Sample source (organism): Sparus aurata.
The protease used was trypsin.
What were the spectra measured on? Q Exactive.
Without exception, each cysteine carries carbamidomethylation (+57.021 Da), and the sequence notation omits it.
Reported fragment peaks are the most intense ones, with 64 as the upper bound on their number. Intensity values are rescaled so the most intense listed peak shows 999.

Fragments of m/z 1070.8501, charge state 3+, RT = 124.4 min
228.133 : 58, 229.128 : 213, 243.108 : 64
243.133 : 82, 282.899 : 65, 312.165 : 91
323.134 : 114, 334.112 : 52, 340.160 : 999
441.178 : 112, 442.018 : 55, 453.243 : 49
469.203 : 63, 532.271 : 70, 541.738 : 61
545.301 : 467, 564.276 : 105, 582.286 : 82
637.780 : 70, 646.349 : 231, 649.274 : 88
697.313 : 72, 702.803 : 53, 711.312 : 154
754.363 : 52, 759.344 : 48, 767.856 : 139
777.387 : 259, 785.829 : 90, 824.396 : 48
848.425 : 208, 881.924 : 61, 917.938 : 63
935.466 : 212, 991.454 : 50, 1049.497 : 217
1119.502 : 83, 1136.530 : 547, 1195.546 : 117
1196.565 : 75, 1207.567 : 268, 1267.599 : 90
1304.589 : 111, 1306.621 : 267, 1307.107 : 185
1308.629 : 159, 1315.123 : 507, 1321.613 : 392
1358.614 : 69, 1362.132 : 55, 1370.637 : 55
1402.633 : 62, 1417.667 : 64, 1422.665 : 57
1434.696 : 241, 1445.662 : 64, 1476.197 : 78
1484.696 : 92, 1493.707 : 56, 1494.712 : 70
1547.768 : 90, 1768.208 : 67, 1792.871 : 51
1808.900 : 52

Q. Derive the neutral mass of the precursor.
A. It is 3209.528 Da, since (m/z − 1.00728) × 3 gives that value.

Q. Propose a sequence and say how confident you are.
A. EIPNQPPMDAHTANFLLNASNSAMTPATTR - near certain, 99%

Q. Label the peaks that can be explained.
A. 228.133 [int. LN], 243.108 [int. NQ], 243.133 [b2], 340.160 [int. PNQ], 441.178 [int. PPMD], 453.243 [int. IPNQ], 545.301 [y5], 564.276 [b5-18], 582.286 [b5], 646.349 [y6], 649.274 [int. PPMDAH], 777.387 [y7], 848.425 [y8], 935.466 [y9], 1049.497 [y10], 1119.502 [y11-17], 1136.530 [y11], 1207.567 [y12], 1304.589 [y13-17], 1306.621 [y25-17^2+], 1315.123 [y25^2+], 1321.613 [y13], 1370.637 [y26-17^2+], 1402.633 [b13], 1417.667 [b27^2+], 1434.696 [y14], 1476.197 [y28-17^2+], 1484.696 [y28^2+], 1547.768 [y15], 1808.900 [y17]

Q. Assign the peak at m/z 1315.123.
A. m/z 1315.123 is identified as y25^2+, representing the last 25 residues (PPMDAHTANFLLNASNSAMTPATTR), charge 2+.

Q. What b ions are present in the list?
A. b2, b5, b13 and b27.

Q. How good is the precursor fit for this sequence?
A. Expected m/z 1070.8484; deviation +1.6 ppm.

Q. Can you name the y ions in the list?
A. y5, y6, y7, y8, y9, y10, y11, y12, y13, y14, y15, y17, y25 and y28.